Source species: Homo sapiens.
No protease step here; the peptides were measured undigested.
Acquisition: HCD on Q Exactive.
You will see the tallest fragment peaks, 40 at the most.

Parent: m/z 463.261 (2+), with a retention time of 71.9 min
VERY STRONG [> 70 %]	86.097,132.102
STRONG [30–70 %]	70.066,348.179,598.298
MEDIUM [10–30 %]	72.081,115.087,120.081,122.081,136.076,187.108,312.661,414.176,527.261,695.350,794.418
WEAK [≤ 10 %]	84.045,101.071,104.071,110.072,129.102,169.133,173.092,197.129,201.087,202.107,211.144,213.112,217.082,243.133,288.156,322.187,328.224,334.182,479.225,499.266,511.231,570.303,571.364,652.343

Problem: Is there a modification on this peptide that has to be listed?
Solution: No, there is none to report.

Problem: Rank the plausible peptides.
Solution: FEHLAPVL - high

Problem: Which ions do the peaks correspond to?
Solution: P immonium at 70.066; V immonium at 72.081; E-H2O immonium at 84.045; L/I immonium at 86.097; H immonium at 110.072; F immonium at 120.081; y(1) at 132.102; PV-CO internal at 169.133; PV internal at 197.129; HLA internal at 322.187; y(3) at 328.224; b(6)²⁺ at 348.179; b(3) at 414.176; a(4) at 499.266; b(4) at 527.261; a(5) at 570.303; b(5) at 598.298; b(6) at 695.350; b(7) at 794.418

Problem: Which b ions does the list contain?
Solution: b3, b4, b5, b6 and b7.

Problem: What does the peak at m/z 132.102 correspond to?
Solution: m/z 132.102, ion y(1), the last residue (L), charge 1+.